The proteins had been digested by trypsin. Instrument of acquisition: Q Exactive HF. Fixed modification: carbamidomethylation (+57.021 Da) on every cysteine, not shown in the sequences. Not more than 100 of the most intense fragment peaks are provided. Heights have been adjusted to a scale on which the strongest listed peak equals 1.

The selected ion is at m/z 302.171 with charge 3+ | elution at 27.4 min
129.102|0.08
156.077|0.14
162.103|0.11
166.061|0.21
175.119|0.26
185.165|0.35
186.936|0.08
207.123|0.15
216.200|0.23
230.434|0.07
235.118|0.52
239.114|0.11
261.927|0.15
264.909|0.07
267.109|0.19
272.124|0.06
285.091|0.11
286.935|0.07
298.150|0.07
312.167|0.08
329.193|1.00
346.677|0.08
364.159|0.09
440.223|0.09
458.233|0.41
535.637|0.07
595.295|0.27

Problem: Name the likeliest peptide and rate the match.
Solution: {"IVPHEPGR": "99%"}

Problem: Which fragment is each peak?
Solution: 175.119 -> y1; 329.193 -> y3; 458.233 -> y4; 595.295 -> y5; 298.150 -> y5++; 346.677 -> y6++; 312.167 -> y3-NH3; 440.223 -> y4-H2O; 185.165 -> a2; 207.123 -> int. PH-CO; 235.118 -> int. PH; 239.114 -> int. HE-CO; 267.109 -> int. HE; 364.159 -> int. PHE

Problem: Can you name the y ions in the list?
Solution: y1, y3, y4, y5 and y6.

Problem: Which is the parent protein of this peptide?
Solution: NmrA-like domain-containing protein (KXV57_008652, A0A8H4IEG9), residues 57 to 64.

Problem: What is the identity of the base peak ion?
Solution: m/z 329.193 is labelled y3, which refers to the last 3 residues (PGR), charge 1+.